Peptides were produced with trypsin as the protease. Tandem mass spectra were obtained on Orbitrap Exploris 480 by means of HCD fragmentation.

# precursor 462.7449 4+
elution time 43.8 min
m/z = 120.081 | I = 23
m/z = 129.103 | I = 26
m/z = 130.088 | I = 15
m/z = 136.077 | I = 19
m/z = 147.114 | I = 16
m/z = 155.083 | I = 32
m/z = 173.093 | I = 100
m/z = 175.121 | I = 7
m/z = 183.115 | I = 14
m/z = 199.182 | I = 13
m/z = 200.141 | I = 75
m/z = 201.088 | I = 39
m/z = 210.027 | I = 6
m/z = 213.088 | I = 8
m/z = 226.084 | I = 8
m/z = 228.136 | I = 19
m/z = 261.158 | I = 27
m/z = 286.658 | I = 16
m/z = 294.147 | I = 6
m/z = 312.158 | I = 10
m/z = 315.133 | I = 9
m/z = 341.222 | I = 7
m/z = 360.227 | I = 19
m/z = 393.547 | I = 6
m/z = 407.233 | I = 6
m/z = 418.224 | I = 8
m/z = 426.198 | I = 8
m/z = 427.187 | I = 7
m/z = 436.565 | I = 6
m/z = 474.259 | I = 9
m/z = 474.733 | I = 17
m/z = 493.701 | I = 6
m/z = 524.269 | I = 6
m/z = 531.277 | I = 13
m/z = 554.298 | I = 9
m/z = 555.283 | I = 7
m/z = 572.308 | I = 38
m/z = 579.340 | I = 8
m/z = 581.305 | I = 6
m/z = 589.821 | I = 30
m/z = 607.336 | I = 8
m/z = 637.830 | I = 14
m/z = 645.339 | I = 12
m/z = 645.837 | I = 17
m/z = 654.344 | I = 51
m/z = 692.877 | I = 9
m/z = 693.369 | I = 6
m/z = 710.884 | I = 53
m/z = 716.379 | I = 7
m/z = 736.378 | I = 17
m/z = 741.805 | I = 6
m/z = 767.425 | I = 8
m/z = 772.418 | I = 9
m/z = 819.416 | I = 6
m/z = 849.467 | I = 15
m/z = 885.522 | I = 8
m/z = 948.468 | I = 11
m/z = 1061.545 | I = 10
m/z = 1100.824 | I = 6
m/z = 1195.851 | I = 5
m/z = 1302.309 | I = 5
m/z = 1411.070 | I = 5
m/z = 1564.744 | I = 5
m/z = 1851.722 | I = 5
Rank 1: AENLLEALREHPDVNK 99%
Mods: none
Molecular formula: C79H130N24O27
Calculated monoisotopic mass: 1846.9537 Da
Mass error: -1.7 ppm
Explained intensity: 64%
Bond coverage: 10 of 15
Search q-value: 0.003
Peptide ends: one end was not made by the enzyme
Peak identities: 147.114 is y1, 261.158 is y2, 360.227 is y3, 572.308 is y5, 286.658 is y5^2+, 554.298 is y9^2+, 589.821 is y10^2+, 393.547 is y10^3+, 654.344 is y11^2+, 436.565 is y11^3+, 710.884 is y12^2+, 474.259 is y12^3+, 767.425 is y13^2+, 201.088 is b2, 315.133 is b3, 129.103 is y1-H2O, 130.088 is y1-NH3, 555.283 is y5-NH3, 581.305 is y10-NH3^2+, 645.339 is y11-H2O^2+, 645.837 is y11-NH3^2+, 524.269 is b5-NH3, 173.093 is a2, 200.141 is int. NL-CO, 213.088 is int. PD, 228.136 is int. NL, 312.158 is int. PDV, 341.222 is int. NLL